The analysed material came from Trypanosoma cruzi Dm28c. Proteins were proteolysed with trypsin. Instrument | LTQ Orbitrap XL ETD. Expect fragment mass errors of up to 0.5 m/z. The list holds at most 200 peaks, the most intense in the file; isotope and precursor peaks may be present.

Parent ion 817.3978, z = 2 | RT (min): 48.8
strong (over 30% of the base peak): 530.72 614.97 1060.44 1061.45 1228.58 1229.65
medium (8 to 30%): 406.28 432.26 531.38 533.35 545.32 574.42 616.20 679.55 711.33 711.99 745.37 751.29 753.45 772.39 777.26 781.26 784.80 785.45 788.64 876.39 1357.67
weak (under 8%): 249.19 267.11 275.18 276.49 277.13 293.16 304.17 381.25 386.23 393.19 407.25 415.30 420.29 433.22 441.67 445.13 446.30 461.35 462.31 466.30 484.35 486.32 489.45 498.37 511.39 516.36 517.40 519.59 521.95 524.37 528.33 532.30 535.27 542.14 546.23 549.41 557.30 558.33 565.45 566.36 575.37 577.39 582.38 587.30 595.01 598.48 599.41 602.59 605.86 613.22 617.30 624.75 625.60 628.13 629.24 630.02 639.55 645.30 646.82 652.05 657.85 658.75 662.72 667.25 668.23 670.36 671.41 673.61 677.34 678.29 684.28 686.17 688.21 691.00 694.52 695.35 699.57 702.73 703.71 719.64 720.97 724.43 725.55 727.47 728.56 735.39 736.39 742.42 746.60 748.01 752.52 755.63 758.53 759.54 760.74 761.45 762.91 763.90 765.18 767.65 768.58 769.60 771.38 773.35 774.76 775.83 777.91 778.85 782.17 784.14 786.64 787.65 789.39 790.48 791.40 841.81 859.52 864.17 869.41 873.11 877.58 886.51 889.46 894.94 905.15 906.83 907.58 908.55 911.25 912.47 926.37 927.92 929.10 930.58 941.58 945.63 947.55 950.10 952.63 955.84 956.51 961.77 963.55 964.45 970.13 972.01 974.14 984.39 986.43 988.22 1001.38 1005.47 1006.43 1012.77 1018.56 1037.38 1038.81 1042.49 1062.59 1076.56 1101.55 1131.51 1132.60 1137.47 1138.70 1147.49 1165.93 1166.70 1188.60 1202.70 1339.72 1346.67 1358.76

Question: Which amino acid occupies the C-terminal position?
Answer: Arginine (R).

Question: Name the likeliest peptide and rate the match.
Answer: IYEPAPSMEALQER, 0.99

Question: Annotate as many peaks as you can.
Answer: 304.17 y2, 432.26 y3, 545.32 y4, 745.37 y6, 876.39 y7, 1060.44 y9, 530.72 y9^2, 1131.51 y10, 1228.58 y11, 614.97 y11^2, 1357.67 y12, 679.55 y12^2, 277.13 b2, 406.28 b3, 574.42 b5, 889.46 b8, 1042.49 y9-H2O, 249.19 a2, 407.25 b3 iso1, 433.22 y3 iso1, 575.37 b5 iso1, 877.58 y7 iso1, 1061.45 y9 iso1, 1132.60 y10 iso1, 1229.65 y11 iso1, 1358.76 y12 iso1